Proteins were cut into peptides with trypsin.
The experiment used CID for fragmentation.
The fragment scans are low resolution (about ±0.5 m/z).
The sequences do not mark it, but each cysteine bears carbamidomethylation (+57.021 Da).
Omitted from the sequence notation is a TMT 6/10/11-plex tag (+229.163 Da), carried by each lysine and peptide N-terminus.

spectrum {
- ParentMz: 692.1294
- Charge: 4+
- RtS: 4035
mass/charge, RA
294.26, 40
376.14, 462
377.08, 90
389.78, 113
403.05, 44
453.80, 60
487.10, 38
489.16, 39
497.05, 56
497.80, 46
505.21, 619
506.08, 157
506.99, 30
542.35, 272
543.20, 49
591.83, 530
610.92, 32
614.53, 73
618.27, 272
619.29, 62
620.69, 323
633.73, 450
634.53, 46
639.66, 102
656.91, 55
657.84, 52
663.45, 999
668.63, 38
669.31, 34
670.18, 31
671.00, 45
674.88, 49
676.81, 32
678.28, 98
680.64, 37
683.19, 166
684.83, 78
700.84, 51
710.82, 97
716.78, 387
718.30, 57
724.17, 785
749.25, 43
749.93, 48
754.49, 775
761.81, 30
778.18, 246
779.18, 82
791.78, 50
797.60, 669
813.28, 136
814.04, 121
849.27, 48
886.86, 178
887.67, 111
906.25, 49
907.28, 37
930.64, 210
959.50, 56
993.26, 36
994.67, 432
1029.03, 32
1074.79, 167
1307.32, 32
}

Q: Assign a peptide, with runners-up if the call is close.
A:
1) KPQASLPGMEQFSGACLEK (prob. 99%)

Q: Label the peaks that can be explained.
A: 294.26 -> b1(2+); 376.14 -> y1; 377.08 -> y1 isotope; 389.78 -> y4(2+); 453.80 -> y6(2+); 487.10 -> y2-H2O; 505.21 -> y2; 506.08 -> y2 isotope; 542.35 -> b6(2+); 618.27 -> y3; 684.83 -> b9(2+); 749.25 -> b10(2+); 778.18 -> y4; 779.18 -> y4 isotope; 813.28 -> b11(2+); 849.27 -> y5; 886.86 -> b12(2+); 906.25 -> y6; 930.64 -> b13(2+); 993.26 -> y7; 994.67 -> b15(2+); 1074.79 -> b16(2+)

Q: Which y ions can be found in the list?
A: y1, y2, y3, y4, y5, y6 and y7.

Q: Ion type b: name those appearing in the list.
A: b1, b6, b9, b10, b11, b12, b13, b15 and b16.